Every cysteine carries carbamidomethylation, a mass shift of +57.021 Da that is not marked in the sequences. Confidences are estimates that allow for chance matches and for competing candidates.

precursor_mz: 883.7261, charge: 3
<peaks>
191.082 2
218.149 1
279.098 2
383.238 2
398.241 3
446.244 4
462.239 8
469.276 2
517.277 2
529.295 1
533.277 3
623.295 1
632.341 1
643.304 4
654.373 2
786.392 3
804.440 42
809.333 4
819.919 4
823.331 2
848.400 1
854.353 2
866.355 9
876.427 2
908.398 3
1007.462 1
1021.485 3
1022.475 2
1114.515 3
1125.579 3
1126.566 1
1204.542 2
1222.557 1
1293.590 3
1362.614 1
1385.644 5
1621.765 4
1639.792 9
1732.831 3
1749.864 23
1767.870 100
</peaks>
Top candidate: YDAANHHVISNASCTTNCVAPM[Oxidation]AK as its M+1 isotope
Probability: 0.90
Modified residues: oxidation on M22
Monoisotopic mass: 2647.1577 Da
Bond coverage: 12 of 23
Observed mass: 2648.156 Da (M+1 peak)
Order taken from the database: Y1-D2, N5-H7, S10-N11, S13-T15, T16-C18, P21-M22, A23-K24
Labelled peaks:
- y2, 218.149
- b2, 279.098
- y4-CH4SO, 398.241
- y4, 462.239
- y5-CH4SO, 469.276
- y5, 533.277
- y6, 632.341
- b7, 809.333
- b8, 908.398
- y9, 1007.462
- b9, 1021.485
- y20++, 1114.515
- b11-H2O, 1204.542
- b11, 1222.557
- b12, 1293.590
- b13-H2O, 1362.614

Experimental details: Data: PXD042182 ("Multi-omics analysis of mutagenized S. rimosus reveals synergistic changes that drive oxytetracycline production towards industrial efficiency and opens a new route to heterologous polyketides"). The origin of the sample is Streptomyces rimosus subsp. rimosus. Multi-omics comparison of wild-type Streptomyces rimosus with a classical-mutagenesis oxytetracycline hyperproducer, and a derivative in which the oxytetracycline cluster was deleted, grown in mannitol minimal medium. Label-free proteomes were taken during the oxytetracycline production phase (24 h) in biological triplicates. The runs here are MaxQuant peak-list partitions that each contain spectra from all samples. Recorded for this sample: material: cells. Digestion of the proteins employed trypsin. Instrument: Q Exactive HF. Fragments with a clear isotope pattern were recalculated as singly charged ions.